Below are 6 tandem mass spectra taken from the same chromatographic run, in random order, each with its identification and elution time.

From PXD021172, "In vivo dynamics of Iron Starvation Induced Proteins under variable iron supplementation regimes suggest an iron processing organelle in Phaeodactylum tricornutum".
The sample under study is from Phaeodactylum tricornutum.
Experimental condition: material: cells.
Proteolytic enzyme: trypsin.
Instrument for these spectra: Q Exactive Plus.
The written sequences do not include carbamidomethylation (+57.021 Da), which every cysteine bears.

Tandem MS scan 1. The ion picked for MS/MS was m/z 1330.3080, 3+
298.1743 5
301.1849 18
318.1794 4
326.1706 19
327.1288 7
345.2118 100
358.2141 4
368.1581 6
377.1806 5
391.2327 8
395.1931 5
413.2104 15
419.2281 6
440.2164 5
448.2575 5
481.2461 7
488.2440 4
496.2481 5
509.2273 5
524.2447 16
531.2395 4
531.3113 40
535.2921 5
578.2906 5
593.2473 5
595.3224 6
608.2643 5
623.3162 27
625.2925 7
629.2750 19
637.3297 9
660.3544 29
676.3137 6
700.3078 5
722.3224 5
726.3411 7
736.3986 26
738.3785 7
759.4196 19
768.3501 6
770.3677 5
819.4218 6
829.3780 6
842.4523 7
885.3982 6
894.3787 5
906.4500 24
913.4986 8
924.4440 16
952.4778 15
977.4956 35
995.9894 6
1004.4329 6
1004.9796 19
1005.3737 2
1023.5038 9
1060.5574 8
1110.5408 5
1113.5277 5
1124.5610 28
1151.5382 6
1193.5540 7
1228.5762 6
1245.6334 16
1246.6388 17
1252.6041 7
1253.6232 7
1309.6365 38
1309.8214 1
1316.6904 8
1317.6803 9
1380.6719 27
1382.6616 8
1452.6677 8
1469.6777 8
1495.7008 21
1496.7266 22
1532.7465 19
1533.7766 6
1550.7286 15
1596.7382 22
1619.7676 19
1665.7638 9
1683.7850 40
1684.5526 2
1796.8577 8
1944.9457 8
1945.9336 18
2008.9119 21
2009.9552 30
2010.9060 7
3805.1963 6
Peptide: VGVYGFITDASTGNSVLANNPDLSTDAGQFAM(+15.99)VESVTPK (99%)
What each peak is:
m/z 298.1743: internal VTP
m/z 318.1794: internal GFI
m/z 326.1706: internal PDL
m/z 327.1288: internal NPD
m/z 345.2118: y3
m/z 368.1581: internal YGF
m/z 377.1806: internal GVYG
m/z 391.2327: a4
m/z 413.2104: internal LANN
m/z 419.2281: b4
m/z 531.3113: y5
m/z 595.3224: a6
m/z 623.3162: b6
m/z 629.2750: internal PDLSTD
m/z 660.3544: y6
m/z 736.3986: b7
m/z 759.4196: y7
m/z 819.4218: b8-H2O
m/z 842.4523: y8-CH4SO
m/z 906.4500: y8
m/z 913.4986: y9-CH4SO
m/z 952.4778: b9
m/z 977.4956: y9
m/z 1004.9796: y19²⁺
m/z 1023.5038: b10
m/z 1060.5574: y10-CH4SO
m/z 1110.5408: b11
m/z 1124.5610: y10
m/z 1245.6334: y12-CH4SO
m/z 1246.6388: y12-CH4SO M+1
m/z 1252.6041: y11
m/z 1309.6365: y12
m/z 1380.6719: y13
m/z 1382.6616: b14
m/z 1452.6677: b15-NH3
m/z 1469.6777: b15
m/z 1495.7008: y14
m/z 1532.7465: y15-CH4SO
m/z 1550.7286: b16-H2O
m/z 1596.7382: y15
m/z 1665.7638: y16-H2O
m/z 1683.7850: y16
m/z 1796.8577: y17
m/z 1944.9457: y19-CH4SO
m/z 1945.9336: y19-CH4SO M+1
m/z 2008.9119: y19
Eluted at 77.6 min

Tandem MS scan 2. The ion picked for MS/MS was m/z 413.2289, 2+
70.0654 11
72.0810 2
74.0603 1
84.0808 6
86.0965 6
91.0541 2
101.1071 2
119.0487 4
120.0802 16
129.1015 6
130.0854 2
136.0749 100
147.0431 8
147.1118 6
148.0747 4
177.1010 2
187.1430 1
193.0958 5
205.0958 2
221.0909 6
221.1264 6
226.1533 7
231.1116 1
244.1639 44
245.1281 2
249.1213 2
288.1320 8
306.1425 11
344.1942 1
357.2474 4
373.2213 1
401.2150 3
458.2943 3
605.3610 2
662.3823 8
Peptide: YGFTLPK (99%)
What each peak is:
m/z 70.0654: P immonium
m/z 74.0603: T immonium
m/z 84.0808: K-NH3 immonium
m/z 86.0965: L/I immonium
m/z 101.1071: K immonium
m/z 120.0802: F immonium
m/z 129.1015: y1-H2O
m/z 130.0854: y1-NH3
m/z 136.0749: Y immonium
m/z 147.1118: y1
m/z 177.1010: internal GF-CO
m/z 193.0958: a2
m/z 205.0958: internal GF
m/z 221.0909: b2
m/z 221.1264: internal FT-CO
m/z 226.1533: y2-H2O
m/z 231.1116: internal FT-H2O
m/z 244.1639: y2
m/z 249.1213: internal FT
m/z 288.1320: internal GFT-H2O
m/z 306.1425: internal GFT
m/z 357.2474: y3
m/z 458.2943: y4
m/z 605.3610: y5
m/z 662.3823: y6
Eluted at 42.2 min

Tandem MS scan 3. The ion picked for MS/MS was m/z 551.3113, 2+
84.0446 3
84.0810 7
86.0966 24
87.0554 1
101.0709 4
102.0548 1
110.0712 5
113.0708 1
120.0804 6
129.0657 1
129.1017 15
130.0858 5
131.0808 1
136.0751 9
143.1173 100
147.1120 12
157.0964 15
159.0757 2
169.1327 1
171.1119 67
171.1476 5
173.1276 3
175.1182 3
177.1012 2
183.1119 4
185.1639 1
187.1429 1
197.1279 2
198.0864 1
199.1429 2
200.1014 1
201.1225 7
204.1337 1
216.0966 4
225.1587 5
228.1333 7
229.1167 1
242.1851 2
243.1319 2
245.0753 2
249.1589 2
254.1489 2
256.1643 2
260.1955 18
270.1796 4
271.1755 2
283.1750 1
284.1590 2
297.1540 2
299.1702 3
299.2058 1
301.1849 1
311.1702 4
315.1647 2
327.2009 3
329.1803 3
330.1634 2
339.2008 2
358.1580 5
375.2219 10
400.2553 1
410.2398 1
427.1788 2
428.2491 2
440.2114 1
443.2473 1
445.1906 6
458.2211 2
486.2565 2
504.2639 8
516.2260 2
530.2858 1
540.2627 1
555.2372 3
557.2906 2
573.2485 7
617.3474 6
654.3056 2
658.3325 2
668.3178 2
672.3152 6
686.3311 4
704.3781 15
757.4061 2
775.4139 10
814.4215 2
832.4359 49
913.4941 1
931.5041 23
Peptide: AVVGASLEDIK (99%)
What each peak is:
m/z 84.0446: E-H2O immonium
m/z 84.0810: K-NH3 immonium
m/z 86.0966: L/I immonium
m/z 101.0709: internal GA-CO
m/z 102.0548: E immonium
m/z 129.0657: internal GA
m/z 129.1017: y1-H2O
m/z 130.0858: y1-NH3
m/z 131.0808: internal AS-CO
m/z 143.1173: a2
m/z 147.1120: y1
m/z 157.0964: internal VG
m/z 159.0757: internal AS
m/z 171.1119: b2
m/z 171.1476: internal VV-CO
m/z 173.1276: internal SL-CO
m/z 183.1119: internal SL-H2O
m/z 198.0864: internal GAS-H2O
m/z 199.1429: internal VV
m/z 201.1225: internal SL
m/z 216.0966: internal GAS
m/z 228.1333: internal VGA
m/z 229.1167: internal DI
m/z 242.1851: a3
m/z 243.1319: internal LE
m/z 245.0753: internal ED
m/z 256.1643: internal VVG
m/z 260.1955: y2
m/z 270.1796: b3
m/z 299.2058: a4
m/z 315.1647: internal VGAS
m/z 327.2009: b4
m/z 329.1803: internal GASL
m/z 330.1634: internal SLE
m/z 358.1580: internal LED
m/z 375.2219: y3
m/z 445.1906: internal SLED
m/z 486.2565: y4-H2O
m/z 504.2639: y4
m/z 617.3474: y5
m/z 704.3781: y6
m/z 757.4061: y7-H2O
m/z 775.4139: y7
m/z 814.4215: y8-H2O
m/z 832.4359: y8
m/z 913.4941: y9-H2O
m/z 931.5041: y9
Eluted at 38.8 min

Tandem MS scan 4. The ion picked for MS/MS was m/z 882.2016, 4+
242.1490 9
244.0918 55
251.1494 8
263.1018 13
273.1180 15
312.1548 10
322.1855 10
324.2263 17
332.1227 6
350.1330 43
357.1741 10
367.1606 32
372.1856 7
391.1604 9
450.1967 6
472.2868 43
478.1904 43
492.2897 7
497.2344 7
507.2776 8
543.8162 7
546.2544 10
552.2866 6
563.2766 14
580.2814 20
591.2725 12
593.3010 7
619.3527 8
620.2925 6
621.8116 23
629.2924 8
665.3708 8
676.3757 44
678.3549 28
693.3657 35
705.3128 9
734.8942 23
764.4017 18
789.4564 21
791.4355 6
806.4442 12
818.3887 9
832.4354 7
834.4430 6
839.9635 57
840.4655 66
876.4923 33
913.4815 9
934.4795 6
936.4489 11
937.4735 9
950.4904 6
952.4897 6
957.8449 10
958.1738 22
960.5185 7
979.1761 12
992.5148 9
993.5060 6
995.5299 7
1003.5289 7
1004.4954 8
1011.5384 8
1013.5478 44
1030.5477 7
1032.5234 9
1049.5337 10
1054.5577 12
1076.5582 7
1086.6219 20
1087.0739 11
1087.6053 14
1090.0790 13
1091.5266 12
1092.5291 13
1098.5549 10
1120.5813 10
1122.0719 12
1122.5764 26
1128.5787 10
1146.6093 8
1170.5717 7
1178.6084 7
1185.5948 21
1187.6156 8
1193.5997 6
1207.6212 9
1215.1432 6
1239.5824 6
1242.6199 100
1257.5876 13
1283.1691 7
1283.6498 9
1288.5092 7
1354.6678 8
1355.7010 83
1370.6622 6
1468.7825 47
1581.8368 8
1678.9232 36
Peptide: SFDQISNAVAHIASTGTM(+15.99)PIILGGDHSIGFPTVR (99%)
What each peak is:
m/z 242.1490: internal QI
m/z 244.0918: internal DQ
m/z 251.1494: internal HI
m/z 263.1018: internal FD
m/z 273.1180: internal SNA
m/z 322.1855: internal AHI
m/z 324.2263: internal PII
m/z 332.1227: b3-H2O
m/z 350.1330: b3
m/z 357.1741: internal DQI
m/z 372.1856: internal SNAV
m/z 391.1604: internal FDQ
m/z 450.1967: a4
m/z 472.2868: y4
m/z 478.1904: b4
m/z 507.2776: y9²⁺
m/z 563.2766: a5
m/z 591.2725: b5
m/z 593.3010: y11²⁺
m/z 619.3527: y5
m/z 621.8116: y12²⁺
m/z 676.3757: y6
m/z 678.3549: y13²⁺
m/z 734.8942: y14²⁺
m/z 789.4564: y7
m/z 791.4355: y15²⁺
m/z 839.9635: y16²⁺
m/z 840.4655: y16²⁺ M+1
m/z 876.4923: y8
m/z 913.4815: y17²⁺
m/z 960.5185: y19-CH4SO²⁺
m/z 979.1761: y29³⁺
m/z 992.5148: y19²⁺
m/z 995.5299: y9-H2O
m/z 1013.5478: y9
m/z 1090.0790: y22-CH4SO²⁺
m/z 1122.0719: y22²⁺
m/z 1122.5764: y22²⁺ M+1
m/z 1128.5787: y10
m/z 1146.6093: y23-CH4SO²⁺
m/z 1178.6084: y23²⁺
m/z 1185.5948: y11
m/z 1242.6199: y12
m/z 1354.6678: b13
m/z 1355.7010: y13
m/z 1468.7825: y14
m/z 1678.9232: y16
Eluted at 73.9 min

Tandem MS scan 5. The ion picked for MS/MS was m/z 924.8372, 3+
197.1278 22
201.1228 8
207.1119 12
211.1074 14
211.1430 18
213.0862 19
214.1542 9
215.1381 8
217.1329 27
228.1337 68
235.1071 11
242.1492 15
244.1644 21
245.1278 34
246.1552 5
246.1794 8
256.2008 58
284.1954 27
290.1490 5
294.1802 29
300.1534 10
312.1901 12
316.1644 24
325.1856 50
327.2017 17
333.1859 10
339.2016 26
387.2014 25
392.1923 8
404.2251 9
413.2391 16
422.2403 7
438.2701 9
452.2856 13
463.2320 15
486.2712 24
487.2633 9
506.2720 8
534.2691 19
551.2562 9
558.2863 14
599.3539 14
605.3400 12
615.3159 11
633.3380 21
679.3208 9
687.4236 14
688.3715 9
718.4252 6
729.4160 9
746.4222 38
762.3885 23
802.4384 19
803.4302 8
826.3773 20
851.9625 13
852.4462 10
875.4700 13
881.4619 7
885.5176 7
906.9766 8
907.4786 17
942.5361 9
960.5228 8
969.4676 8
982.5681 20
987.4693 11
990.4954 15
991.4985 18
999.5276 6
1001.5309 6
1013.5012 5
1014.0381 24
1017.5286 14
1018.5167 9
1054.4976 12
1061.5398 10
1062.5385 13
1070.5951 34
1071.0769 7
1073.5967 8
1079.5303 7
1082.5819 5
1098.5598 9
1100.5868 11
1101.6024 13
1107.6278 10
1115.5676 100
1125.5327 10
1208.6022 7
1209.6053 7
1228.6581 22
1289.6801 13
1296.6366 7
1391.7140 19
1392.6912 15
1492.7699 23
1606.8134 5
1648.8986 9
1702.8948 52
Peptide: FPFAAVLPVQPLTYLPTDDRGVEVK (99%)
What each peak is:
m/z 217.1329: a2
m/z 242.1492: internal AAV
m/z 245.1278: b2
m/z 246.1794: y2
m/z 284.1954: internal AVL
m/z 290.1490: internal FAA
m/z 294.1802: internal PLT-H2O
m/z 312.1901: internal PLT
m/z 316.1644: internal PFA
m/z 325.1856: internal PVQ
m/z 339.2016: internal QPL
m/z 387.2014: internal PFAA
m/z 392.1923: b3
m/z 422.2403: internal PVQP
m/z 438.2701: internal LPVQ
m/z 463.2320: b4
m/z 486.2712: internal PFAAV
m/z 506.2720: a5
m/z 534.2691: b5
m/z 558.2863: y10²⁺
m/z 599.3539: internal PFAAVL
m/z 605.3400: a6
m/z 633.3380: b6
m/z 687.4236: y6
m/z 718.4252: a7
m/z 746.4222: b7
m/z 802.4384: y7
m/z 803.4302: y14²⁺
m/z 851.9625: y15²⁺
m/z 906.9766: y16-H2O²⁺
m/z 907.4786: y16-NH3²⁺
m/z 942.5361: b9
m/z 1014.0381: y18²⁺
m/z 1018.5167: y9
m/z 1070.5951: b10
m/z 1098.5598: y10-NH3
m/z 1115.5676: y10
m/z 1228.6581: y11
m/z 1391.7140: y12
m/z 1492.7699: y13
m/z 1702.8948: y15
Eluted at 78.1 min

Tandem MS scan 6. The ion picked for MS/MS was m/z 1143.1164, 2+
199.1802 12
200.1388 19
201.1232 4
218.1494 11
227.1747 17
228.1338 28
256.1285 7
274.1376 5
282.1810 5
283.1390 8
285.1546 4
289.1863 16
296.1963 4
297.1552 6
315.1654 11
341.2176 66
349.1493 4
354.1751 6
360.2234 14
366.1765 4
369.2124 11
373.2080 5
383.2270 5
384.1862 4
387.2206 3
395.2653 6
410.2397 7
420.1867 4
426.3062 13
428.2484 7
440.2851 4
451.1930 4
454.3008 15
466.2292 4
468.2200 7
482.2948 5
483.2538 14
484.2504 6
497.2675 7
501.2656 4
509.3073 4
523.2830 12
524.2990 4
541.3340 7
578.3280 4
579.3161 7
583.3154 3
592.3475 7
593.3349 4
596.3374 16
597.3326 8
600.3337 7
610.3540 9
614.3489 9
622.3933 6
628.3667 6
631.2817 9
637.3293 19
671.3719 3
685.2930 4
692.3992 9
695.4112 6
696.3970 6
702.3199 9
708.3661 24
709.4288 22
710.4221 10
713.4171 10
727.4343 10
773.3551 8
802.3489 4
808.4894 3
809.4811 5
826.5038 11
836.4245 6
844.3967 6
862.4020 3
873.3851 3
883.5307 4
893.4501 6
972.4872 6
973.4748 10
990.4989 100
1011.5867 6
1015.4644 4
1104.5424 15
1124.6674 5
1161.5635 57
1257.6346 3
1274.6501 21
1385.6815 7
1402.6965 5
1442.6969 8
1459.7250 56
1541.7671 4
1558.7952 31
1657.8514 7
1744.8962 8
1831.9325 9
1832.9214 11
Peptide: IINISSVVGQIGNPGQANYAAAK (99%)
What each peak is:
m/z 199.1802: a2
m/z 200.1388: y2-H2O
m/z 201.1232: y2-NH3
m/z 218.1494: y2
m/z 227.1747: b2
m/z 228.1338: internal IN
m/z 256.1285: internal SSV-H2O
m/z 274.1376: internal SSV
m/z 283.1390: internal PGQ
m/z 285.1546: internal VGQ
m/z 289.1863: y3
m/z 297.1552: internal NIS-H2O
m/z 315.1654: internal NIS
m/z 341.2176: b3
m/z 349.1493: internal ANY
m/z 354.1751: internal PGQA
m/z 360.2234: y4
m/z 373.2080: internal SSVV
m/z 387.2206: internal ISSV
m/z 420.1867: internal ANYA
m/z 426.3062: a4
m/z 428.2484: internal INIS
m/z 454.3008: b4
m/z 468.2200: internal PGQAN
m/z 523.2830: y5
m/z 541.3340: b5
m/z 610.3540: b6-H2O
m/z 628.3667: b6
m/z 631.2817: internal PGQANY
m/z 637.3293: y6
m/z 708.3661: y7
m/z 709.4288: b7-H2O
m/z 727.4343: b7
m/z 808.4894: b8-H2O
m/z 809.4811: b8-NH3
m/z 826.5038: b8
m/z 836.4245: y8
m/z 883.5307: b9
m/z 893.4501: y9
m/z 973.4748: y10-NH3
m/z 990.4989: y10
m/z 1011.5867: b10
m/z 1104.5424: y11
m/z 1124.6674: b11
m/z 1161.5635: y12
m/z 1274.6501: y13
m/z 1385.6815: y14-NH3
m/z 1402.6965: y14
m/z 1442.6969: y15-NH3
m/z 1459.7250: y15
m/z 1541.7671: y16-NH3
m/z 1558.7952: y16
m/z 1657.8514: y17
m/z 1744.8962: y18
m/z 1831.9325: y19
m/z 1832.9214: y19 M+1
Eluted at 63.9 min